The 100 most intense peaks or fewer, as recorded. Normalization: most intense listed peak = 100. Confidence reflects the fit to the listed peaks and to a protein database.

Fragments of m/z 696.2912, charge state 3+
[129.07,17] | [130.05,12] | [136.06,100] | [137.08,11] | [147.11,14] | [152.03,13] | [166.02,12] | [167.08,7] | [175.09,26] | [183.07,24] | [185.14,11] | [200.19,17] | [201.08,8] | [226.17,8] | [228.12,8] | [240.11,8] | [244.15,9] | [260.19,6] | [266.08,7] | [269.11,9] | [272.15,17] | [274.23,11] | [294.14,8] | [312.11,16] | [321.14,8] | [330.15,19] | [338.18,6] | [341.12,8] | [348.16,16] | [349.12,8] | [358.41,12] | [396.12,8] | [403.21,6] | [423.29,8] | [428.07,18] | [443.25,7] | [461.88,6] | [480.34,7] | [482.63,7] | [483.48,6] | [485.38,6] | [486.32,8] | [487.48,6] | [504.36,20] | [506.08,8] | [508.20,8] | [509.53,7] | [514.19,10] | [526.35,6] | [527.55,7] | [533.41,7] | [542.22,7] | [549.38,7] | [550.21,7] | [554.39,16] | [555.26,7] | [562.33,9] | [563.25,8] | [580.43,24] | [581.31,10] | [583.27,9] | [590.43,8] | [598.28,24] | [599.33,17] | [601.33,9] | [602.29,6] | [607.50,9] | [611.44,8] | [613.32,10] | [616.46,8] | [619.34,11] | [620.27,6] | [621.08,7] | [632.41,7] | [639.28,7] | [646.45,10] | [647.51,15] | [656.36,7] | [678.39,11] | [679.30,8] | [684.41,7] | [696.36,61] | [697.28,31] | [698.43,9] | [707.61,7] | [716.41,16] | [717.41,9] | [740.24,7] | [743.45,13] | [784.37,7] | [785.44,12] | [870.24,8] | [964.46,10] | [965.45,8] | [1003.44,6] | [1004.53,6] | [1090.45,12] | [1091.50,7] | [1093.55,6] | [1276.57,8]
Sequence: AQSSAMHSVSSMS[Phospho]PDTEVR, 0.50; AQS[Phospho]SAMHSVSSMSPDTEVR, 0.15; AQSSAMHS[Phospho]VSSMSPDTEVR, 0.10; AQSS[Phospho]AMHSVSSMSPDTEVR, 0.05
Protein's organism: Mus musculus
Ion assignments for the first candidate: [(175.09, "y1"), (183.07, "b2-NH3"), (504.36, "y4"), (200.19, "b2"), (716.41, "y6"), (743.45, "b15-H3PO4^2"), (785.44, "y7-H3PO4"), (1090.45, "y10-H3PO4"), (619.34, "y5"), (274.23, "y2"), (601.33, "y5-H2O or y16^3"), (717.41, "y6 13C"), (269.11, "b3-H2O"), (486.32, "y4-H2O"), (1276.57, "y12-H3PO4"), (1091.50, "y10-H3PO4 13C"), (707.61, "y13-H3PO4^2"), (1003.44, "y9-H3PO4"), (403.21, "y3")]

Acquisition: Sample organism: Mus musculus. The instrument in this experiment was Orbitrap Fusion Lumos. Fragments were measured at unit resolution, so match them within 0.5 m/z.